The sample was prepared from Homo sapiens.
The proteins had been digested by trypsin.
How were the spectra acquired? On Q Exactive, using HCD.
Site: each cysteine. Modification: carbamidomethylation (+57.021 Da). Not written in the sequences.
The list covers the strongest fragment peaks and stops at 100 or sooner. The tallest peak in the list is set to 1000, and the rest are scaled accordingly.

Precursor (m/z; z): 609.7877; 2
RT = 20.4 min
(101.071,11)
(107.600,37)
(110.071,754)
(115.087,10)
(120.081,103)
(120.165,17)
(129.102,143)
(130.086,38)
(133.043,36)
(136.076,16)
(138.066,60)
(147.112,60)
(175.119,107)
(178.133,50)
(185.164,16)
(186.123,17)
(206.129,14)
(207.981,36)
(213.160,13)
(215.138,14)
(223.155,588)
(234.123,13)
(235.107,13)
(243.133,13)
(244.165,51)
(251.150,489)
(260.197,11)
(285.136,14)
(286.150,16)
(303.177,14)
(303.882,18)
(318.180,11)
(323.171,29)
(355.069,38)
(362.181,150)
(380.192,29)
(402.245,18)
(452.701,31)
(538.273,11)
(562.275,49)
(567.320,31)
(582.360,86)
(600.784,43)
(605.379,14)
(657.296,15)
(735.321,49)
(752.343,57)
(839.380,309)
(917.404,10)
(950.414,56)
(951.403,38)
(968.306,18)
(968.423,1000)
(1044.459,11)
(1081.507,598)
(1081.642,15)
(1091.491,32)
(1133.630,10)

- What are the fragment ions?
  175.119 y_1 +R | 303.177 y_2 +Q | 402.245 y_3 +V | 562.275 y_4 +C | 752.343 y_5 +W[Trp->Kynurenin] | 839.380 y_6 +S | 968.423 y_7 +E | 1081.507 y_8 +L | 251.150 b_2 +HL | 380.192 b_3 +E | 657.296 b_5 +SW[Trp->Kynurenin] | 1044.459 b_8 +CVQ | 286.150 y_2-NH3 | 735.321 y_5-NH3 | 950.414 y_7-H2O | 951.403 y_7-NH3 | 362.181 b_3-H2O | 223.155 a_2 | 600.784 prec-H2O++ | 215.138 int. LE-CO | 243.133 int. LE | 101.071 Q immonium | 110.071 H immonium | 133.043 C(cam) immonium

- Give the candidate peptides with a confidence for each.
  HLESW[Trp->Kynurenin]CVQR (0.90)

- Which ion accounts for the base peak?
  m/z 968.423, ion y_7, the last 7 residues (ESWCVQR), charge 1+.

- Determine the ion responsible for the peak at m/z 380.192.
  The ion b_3 accounts for m/z 380.192: the first 3 residues (HLE), charge 1+.

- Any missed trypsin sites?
  No site was missed.

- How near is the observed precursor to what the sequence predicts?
  Calculated m/z 609.7878 implies an error of -0.2 ppm.